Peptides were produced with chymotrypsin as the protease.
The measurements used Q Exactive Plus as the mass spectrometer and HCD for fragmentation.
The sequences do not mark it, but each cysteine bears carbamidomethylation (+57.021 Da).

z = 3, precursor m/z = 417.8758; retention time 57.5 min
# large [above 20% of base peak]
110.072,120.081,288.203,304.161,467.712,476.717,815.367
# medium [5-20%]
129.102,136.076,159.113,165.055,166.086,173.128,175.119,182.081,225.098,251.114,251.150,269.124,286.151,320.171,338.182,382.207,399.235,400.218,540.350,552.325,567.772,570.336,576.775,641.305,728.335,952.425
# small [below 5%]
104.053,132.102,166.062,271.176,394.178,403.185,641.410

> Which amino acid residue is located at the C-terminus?
Phenylalanine, written F.

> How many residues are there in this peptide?
Residue count: 11.

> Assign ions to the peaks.
476.717	y8 2+
815.367	y7
110.072	immonium H
120.081	immonium F
467.712	y8-H2O 2+
728.335	y6
166.086	y1
576.775	y10 2+
338.182	SIH internal
952.425	y8
320.171	SIH-H2O internal
225.098	HS internal
641.305	y5
567.772	y10-H2O 2+
159.113	a2
251.150	IH internal

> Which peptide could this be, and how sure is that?
VSIHSSGFRDF
Reliability: near certain